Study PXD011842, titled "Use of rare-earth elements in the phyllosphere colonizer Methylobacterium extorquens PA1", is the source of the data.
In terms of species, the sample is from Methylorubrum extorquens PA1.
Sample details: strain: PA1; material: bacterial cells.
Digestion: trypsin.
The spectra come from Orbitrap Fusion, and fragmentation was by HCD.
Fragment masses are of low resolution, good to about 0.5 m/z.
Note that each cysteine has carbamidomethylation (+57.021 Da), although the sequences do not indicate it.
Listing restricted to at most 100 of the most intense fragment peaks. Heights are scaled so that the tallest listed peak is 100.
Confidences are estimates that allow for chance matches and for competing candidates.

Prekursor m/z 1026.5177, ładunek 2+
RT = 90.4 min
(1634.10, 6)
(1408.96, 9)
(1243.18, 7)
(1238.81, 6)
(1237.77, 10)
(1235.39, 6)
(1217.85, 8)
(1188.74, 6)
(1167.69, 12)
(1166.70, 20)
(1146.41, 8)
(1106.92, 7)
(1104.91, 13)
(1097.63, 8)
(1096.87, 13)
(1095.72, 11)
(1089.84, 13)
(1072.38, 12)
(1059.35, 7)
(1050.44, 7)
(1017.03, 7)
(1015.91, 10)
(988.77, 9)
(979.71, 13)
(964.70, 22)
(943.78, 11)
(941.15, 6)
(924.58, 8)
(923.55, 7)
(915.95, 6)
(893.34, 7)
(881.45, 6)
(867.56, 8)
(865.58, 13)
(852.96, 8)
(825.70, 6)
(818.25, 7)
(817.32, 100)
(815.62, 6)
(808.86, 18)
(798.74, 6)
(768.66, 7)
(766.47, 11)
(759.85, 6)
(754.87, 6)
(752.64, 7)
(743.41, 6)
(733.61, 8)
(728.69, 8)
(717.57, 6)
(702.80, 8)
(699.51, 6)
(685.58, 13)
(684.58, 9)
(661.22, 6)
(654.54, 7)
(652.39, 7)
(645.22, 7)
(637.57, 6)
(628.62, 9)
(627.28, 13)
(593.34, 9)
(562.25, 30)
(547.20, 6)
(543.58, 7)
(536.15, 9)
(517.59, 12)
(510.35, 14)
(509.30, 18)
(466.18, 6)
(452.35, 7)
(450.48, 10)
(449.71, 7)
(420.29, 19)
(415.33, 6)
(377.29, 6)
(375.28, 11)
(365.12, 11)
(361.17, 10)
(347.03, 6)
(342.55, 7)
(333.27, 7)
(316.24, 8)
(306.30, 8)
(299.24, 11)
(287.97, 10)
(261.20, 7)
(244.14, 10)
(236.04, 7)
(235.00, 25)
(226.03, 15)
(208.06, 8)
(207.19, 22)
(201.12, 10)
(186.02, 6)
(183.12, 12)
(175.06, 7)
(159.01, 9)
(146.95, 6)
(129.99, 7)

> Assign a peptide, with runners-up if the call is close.
SFANPQGLAAMVVEQGSFAK [0.99]

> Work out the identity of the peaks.
365.12 -> y_3, 452.35 -> y_4, 509.30 -> y_5, 637.57 -> y_6, 766.47 -> y_7, 865.58 -> y_8, 964.70 -> y_9, 1095.72 -> y_10, 1166.70 -> y_11, 1237.77 -> y_12, 768.66 -> y_15++, 817.32 -> y_16++, 235.00 -> b_2, 306.30 -> b_3, 420.29 -> b_4, 517.59 -> b_5, 645.22 -> b_6, 815.62 -> b_8, 627.28 -> b_6-H2O, 684.58 -> b_7-H2O, 685.58 -> b_7-NH3, 207.19 -> a_2, 1167.69 -> y_11 M+1, 1238.81 -> y_12 M+1